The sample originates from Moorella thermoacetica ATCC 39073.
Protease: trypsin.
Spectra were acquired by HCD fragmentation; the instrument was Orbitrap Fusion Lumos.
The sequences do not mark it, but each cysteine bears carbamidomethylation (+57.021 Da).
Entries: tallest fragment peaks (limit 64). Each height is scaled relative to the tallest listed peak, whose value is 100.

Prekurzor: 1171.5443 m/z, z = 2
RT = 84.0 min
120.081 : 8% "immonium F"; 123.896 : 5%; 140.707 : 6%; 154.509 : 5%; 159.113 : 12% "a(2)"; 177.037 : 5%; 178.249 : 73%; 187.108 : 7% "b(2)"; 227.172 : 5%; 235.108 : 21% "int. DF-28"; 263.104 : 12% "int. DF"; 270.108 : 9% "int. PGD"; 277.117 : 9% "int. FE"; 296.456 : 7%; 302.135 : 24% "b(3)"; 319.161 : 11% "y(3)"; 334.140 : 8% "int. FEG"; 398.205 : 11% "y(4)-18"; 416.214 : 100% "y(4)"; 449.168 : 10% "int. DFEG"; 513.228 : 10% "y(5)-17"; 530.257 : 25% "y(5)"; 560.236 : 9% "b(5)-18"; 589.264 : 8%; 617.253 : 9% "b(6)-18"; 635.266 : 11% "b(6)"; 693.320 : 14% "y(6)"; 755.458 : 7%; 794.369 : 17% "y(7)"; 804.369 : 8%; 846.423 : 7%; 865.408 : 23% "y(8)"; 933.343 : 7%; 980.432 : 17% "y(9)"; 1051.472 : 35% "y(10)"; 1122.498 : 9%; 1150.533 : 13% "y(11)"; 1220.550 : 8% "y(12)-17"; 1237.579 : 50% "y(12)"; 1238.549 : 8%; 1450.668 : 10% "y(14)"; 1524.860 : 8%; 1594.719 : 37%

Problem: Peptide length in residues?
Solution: Its length is 23 residues.

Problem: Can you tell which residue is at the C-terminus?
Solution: Lysine, written K.

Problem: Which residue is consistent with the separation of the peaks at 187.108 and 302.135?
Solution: Taking the difference yields 115.027, in agreement with aspartate (D), residue mass 115.027.

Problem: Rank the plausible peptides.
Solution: SVDFEGIGSNVSVADATYNPGDK, probability 0.99

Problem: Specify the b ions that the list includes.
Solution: b2, b3 and b6.

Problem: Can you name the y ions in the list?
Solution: y3, y4, y5, y6, y7, y8, y9, y10, y11, y12 and y14.